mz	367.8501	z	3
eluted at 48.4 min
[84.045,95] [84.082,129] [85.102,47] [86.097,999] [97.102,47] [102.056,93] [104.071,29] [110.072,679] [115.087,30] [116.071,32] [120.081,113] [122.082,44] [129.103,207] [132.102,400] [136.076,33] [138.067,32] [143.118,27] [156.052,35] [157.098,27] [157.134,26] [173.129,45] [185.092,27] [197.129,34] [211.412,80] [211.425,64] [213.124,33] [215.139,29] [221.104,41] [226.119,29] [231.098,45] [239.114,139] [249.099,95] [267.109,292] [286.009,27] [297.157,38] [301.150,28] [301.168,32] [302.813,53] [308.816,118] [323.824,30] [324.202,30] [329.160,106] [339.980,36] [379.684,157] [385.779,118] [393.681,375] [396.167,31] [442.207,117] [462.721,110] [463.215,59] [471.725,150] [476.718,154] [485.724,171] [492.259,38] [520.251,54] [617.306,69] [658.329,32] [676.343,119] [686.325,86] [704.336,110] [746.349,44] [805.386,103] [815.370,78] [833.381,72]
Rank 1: HEFSREPSL, near certain, 99%
Modifications: none
Calculated monoisotopic mass: 1100.5251 Da
Intensity explained: 59%
Cleavages seen: 6 of 8
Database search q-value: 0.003
Organism: Homo sapiens
Residues whose order the peaks leave open: H1-E2, F3-S4
Identified fragments: [(84.045, "imm E-H2O"), (86.097, "imm L/I"), (102.056, "imm E"), (110.072, "imm H"), (120.081, "imm F"), (132.102, "y_1"), (157.098, "int(PS-CO)"), (185.092, "int(PS)"), (239.114, "a_2"), (249.099, "b_2-H2O"), (267.109, "b_2"), (301.168, "y_5^2"), (329.160, "b_5^2"), (393.681, "b_6^2"), (396.167, "b_3-H2O"), (442.207, "b_7^2"), (476.718, "b_8-H2O^2"), (485.724, "b_8^2"), (520.251, "int(EFSR)")]

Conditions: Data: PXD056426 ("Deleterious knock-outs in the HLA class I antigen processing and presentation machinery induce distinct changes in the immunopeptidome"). The specimen is from Homo sapiens. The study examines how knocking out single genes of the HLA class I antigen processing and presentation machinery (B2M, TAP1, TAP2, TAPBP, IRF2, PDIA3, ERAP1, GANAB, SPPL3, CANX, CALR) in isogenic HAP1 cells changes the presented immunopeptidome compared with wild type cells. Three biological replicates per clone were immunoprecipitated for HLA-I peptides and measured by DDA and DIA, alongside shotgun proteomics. The sample: strain: HAP1; material: cultured cells; extract: HLA class I immunopeptides (W6/32 immunoprecipitation). Protease: none. The instrument was Q Exactive HF, and the fragmentation method was HCD.